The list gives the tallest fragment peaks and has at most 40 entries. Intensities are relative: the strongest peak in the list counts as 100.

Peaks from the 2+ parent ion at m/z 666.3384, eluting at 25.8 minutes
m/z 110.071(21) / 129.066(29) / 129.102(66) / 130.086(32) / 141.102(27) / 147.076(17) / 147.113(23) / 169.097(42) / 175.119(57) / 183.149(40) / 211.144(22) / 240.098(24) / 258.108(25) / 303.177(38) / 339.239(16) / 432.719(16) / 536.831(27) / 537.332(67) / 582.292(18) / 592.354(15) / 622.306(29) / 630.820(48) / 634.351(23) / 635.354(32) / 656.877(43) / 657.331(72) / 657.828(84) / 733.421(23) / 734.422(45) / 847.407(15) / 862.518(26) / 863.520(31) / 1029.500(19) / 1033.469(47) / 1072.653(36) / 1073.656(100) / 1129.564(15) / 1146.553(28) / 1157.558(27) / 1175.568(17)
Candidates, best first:
  APLGEEFREGAR (prob. 90%)
Mods: none
Calculated mass: 1330.6630 Da
Error: -0.5 ppm
Bond coverage: 5 of 11
From protein: Apolipoprotein A-I (APOA1, P15497)
Residues: 143-154
Protein's organism: Bos taurus
Neutral mass: 1330.662 Da
Residues the ladder does not order: L3-E5, E6-E9, G10-A11
Peak annotations: 129.066: int. GA; 141.102: a2+; 169.097: b2+; 175.119: y1+; 183.149: int. PL-CO; 211.144: int. PL; 240.098: int. EGA-H2O; 258.108: int. EGA; 303.177: y3+; 432.719: y7++; 582.292: y10++; 622.306: y11-NH3++; 630.820: y11++; 657.331: precursor-H2O++; 657.828: precursor-NH3++; 847.407: y7-NH3+; 1029.500: b9+; 1033.469: y9-NH3+; 1129.564: a11+; 1146.553: y10-NH3+; 1157.558: b11+

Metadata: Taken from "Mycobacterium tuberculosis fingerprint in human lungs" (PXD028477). Organisms in this study: Homo sapiens and Mycobacterium tuberculosis H37Rv. Sample details: material: exhaled breath condensate; extract: total protein, trypsin digest. Proteolysis: trypsin. The mass spectrometer used for acquisition was Q Exactive HF-X.